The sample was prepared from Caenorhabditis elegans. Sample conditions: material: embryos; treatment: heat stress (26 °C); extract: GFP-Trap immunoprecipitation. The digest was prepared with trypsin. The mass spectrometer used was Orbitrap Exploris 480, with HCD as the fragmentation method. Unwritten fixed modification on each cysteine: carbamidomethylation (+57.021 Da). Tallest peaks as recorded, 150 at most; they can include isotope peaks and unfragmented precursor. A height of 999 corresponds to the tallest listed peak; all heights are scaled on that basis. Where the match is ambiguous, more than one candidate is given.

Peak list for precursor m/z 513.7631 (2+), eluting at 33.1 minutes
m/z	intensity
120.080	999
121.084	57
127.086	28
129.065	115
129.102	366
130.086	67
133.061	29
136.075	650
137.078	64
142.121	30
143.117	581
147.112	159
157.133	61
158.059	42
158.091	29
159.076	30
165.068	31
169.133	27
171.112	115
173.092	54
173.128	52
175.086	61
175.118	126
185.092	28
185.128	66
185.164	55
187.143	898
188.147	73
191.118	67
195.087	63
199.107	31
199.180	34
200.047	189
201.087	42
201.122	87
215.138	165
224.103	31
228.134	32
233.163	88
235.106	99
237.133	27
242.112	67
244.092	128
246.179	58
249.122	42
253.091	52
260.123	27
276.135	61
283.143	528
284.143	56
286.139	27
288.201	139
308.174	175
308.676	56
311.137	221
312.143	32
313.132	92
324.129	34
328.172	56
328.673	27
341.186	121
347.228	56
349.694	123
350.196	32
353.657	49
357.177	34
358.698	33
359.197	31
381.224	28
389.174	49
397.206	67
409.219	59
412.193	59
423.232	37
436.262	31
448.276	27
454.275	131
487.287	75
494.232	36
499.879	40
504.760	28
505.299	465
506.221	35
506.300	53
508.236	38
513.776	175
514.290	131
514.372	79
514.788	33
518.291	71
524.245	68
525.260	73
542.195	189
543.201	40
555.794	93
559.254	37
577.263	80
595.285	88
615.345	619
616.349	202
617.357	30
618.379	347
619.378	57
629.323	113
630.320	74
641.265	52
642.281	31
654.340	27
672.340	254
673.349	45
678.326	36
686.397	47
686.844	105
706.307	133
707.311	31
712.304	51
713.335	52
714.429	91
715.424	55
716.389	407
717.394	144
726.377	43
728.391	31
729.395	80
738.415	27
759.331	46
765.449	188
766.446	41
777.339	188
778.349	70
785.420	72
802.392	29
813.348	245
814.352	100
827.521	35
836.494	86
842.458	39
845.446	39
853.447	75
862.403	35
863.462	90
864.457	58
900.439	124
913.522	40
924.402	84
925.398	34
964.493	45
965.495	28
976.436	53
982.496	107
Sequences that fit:
1. YFTPTEIR, probability 90%
Modifications: none | Formula: C48H71N11O14 | Theoretical neutral mass: 1025.5182 Da | Error: -6.4 ppm | Matched intensity: 32% | Backbone bonds with an ion: 6 of 7 | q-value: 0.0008 | Protein: Dicer-related helicase (drh-1, G5EDI8) | Observed mass: 1025.512 Da
Assignments: Imm-F (120.080) | Imm-Y (136.075) | y(5) (615.345) | a(2) (283.143) | y(6) (716.389) | b(2) (311.137) | y(5) 13C (616.349) | y(5)^2 (308.174) | y(6) 13C (717.394) | y(2) (288.201) | y(1) (175.118) | y(6)-18^2 (349.694) | y(7) (863.462) | y(4) (518.291) | Imm-Y 13C (137.078) | Imm-F 13C (121.084) | y(5)^2 13C (308.676) | a(2) 13C (284.143) | y(7)-18 (845.446) | y(7)-18^2 (423.232) | y(6)^2 (358.698) | y(6)-18^2 13C (350.196) | y(6)^2 13C (359.197) | y(5) 13C2 (617.357) | y(1)-17 (158.091) | p-18^2 (504.760)